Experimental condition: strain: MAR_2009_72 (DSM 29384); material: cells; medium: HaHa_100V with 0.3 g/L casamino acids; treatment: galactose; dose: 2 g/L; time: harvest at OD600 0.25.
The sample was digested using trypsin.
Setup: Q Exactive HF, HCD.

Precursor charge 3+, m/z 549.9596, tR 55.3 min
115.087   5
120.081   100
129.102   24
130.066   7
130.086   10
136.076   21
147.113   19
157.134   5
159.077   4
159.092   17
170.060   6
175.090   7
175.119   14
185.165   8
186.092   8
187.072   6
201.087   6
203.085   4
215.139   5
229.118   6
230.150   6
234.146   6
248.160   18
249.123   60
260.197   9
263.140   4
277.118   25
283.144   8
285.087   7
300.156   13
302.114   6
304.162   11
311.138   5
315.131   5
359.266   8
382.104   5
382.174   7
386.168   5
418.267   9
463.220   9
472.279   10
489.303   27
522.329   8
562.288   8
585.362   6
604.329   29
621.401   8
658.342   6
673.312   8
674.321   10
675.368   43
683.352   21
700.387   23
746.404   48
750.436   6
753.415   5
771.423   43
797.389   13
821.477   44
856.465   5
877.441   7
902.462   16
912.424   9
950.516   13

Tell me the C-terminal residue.
K, that is, lysine.

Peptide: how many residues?
16 residues in total.

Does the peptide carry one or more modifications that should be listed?
No reportable modification.

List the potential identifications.
KTELIDAMAADAGITK [very high]

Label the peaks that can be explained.
m/z 746.404: y8
m/z 675.368: y7
m/z 771.423: b7
m/z 604.329: y6
m/z 489.303: y5
m/z 129.102: y1-H2O
m/z 700.387: b6
m/z 683.352: b6-NH3
m/z 147.113: y1
m/z 248.160: y2
m/z 902.462: b8
m/z 300.156: int. IDA
m/z 472.279: b4
m/z 130.086: y1-NH3
m/z 418.267: y4
m/z 877.441: y9
m/z 585.362: b5
m/z 658.342: y7-NH3
m/z 230.150: b2
m/z 753.415: b7-H2O
m/z 315.131: int. ADAG

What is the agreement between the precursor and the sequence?
The error is +1.2 ppm relative to the theoretical m/z of 549.9589.

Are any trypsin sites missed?
Cleavage did not occur after K1; the total is 1.

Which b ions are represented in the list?
b2, b4, b5, b6, b7 and b8.